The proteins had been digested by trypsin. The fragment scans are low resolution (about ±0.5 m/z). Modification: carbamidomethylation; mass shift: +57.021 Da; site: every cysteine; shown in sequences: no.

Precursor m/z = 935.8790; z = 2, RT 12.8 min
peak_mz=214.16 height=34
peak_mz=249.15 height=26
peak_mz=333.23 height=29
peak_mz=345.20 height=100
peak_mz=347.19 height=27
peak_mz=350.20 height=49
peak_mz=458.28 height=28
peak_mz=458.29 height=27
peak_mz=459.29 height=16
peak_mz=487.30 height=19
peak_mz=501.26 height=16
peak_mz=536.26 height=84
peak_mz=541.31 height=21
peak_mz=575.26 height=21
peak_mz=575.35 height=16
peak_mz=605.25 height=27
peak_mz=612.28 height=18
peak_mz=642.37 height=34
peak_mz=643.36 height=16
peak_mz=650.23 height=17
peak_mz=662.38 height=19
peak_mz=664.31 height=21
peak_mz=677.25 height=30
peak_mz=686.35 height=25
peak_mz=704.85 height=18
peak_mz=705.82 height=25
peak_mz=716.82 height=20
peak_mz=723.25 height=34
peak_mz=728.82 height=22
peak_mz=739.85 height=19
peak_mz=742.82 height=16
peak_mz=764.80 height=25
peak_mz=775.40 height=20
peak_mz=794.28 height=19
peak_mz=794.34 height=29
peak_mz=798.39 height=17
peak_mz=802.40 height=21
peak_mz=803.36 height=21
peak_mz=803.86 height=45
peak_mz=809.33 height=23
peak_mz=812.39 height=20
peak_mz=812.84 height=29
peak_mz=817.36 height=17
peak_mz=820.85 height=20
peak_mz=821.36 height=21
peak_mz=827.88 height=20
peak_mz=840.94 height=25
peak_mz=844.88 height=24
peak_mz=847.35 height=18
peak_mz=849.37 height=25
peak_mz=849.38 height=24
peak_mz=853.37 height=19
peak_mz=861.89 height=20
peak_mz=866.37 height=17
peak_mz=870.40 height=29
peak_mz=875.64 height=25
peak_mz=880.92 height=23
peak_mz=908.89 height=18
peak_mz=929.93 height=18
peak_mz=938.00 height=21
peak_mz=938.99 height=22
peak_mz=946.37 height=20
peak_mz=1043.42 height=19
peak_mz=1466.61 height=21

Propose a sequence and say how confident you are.
1) NVMITTDDDSDQDATTE [0.99]

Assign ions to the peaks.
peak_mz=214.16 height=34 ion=b2
peak_mz=249.15 height=26 ion=y2
peak_mz=333.23 height=29 ion=unassigned
peak_mz=345.20 height=100 ion=b3
peak_mz=347.19 height=27 ion=unassigned
peak_mz=350.20 height=49 ion=y3
peak_mz=458.28 height=28 ion=b4
peak_mz=458.29 height=27 ion=unassigned
peak_mz=459.29 height=16 ion=unassigned
peak_mz=487.30 height=19 ion=unassigned
peak_mz=501.26 height=16 ion=unassigned
peak_mz=536.26 height=84 ion=y5
peak_mz=541.31 height=21 ion=b5-H2O
peak_mz=575.26 height=21 ion=unassigned
peak_mz=575.35 height=16 ion=unassigned
peak_mz=605.25 height=27 ion=unassigned
peak_mz=612.28 height=18 ion=unassigned
peak_mz=642.37 height=34 ion=b6-H2O
peak_mz=643.36 height=16 ion=unassigned
peak_mz=650.23 height=17 ion=unassigned
peak_mz=662.38 height=19 ion=unassigned
peak_mz=664.31 height=21 ion=y6
peak_mz=677.25 height=30 ion=unassigned
peak_mz=686.35 height=25 ion=unassigned
peak_mz=704.85 height=18 ion=unassigned
peak_mz=705.82 height=25 ion=unassigned
peak_mz=716.82 height=20 ion=unassigned
peak_mz=723.25 height=34 ion=unassigned
peak_mz=728.82 height=22 ion=unassigned
peak_mz=739.85 height=19 ion=unassigned
peak_mz=742.82 height=16 ion=unassigned
peak_mz=764.80 height=25 ion=unassigned
peak_mz=775.40 height=20 ion=b7
peak_mz=794.28 height=19 ion=unassigned
peak_mz=794.34 height=29 ion=unassigned
peak_mz=798.39 height=17 ion=unassigned
peak_mz=802.40 height=21 ion=unassigned
peak_mz=803.36 height=21 ion=unassigned
peak_mz=803.86 height=45 ion=unassigned
peak_mz=809.33 height=23 ion=unassigned
peak_mz=812.39 height=20 ion=unassigned
peak_mz=812.84 height=29 ion=unassigned
peak_mz=817.36 height=17 ion=unassigned
peak_mz=820.85 height=20 ion=unassigned
peak_mz=821.36 height=21 ion=unassigned
peak_mz=827.88 height=20 ion=unassigned
peak_mz=840.94 height=25 ion=unassigned
peak_mz=844.88 height=24 ion=unassigned
peak_mz=847.35 height=18 ion=unassigned
peak_mz=849.37 height=25 ion=y8-NH3
peak_mz=849.38 height=24 ion=unassigned
peak_mz=853.37 height=19 ion=unassigned
peak_mz=861.89 height=20 ion=unassigned
peak_mz=866.37 height=17 ion=y8
peak_mz=870.40 height=29 ion=unassigned
peak_mz=875.64 height=25 ion=unassigned
peak_mz=880.92 height=23 ion=unassigned
peak_mz=908.89 height=18 ion=unassigned
peak_mz=929.93 height=18 ion=unassigned
peak_mz=938.00 height=21 ion=unassigned
peak_mz=938.99 height=22 ion=unassigned
peak_mz=946.37 height=20 ion=unassigned
peak_mz=1043.42 height=19 ion=unassigned
peak_mz=1466.61 height=21 ion=unassigned